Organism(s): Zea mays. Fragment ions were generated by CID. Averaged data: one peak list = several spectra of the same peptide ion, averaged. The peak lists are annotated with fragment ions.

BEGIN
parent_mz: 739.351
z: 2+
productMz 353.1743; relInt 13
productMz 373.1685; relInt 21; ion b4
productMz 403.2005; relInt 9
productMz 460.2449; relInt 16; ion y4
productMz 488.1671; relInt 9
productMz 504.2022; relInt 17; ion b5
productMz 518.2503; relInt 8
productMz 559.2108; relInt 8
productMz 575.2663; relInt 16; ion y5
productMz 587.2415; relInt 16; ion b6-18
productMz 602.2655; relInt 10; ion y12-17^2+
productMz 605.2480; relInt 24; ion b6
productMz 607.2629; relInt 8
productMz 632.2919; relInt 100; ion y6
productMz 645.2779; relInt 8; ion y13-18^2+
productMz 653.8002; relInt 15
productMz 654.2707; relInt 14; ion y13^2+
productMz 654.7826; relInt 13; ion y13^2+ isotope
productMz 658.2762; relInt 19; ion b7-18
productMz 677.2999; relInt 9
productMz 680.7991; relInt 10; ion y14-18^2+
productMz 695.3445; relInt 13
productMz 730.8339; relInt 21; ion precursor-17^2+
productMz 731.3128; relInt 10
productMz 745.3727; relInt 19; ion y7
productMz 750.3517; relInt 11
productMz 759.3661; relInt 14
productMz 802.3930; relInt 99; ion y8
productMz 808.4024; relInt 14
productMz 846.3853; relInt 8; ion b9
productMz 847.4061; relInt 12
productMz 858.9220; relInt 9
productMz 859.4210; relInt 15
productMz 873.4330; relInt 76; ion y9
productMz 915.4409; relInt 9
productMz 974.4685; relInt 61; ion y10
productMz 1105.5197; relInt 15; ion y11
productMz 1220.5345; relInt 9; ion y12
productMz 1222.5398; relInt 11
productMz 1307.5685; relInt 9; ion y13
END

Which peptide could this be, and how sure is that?
VASDMTAGLGDGVER 0.99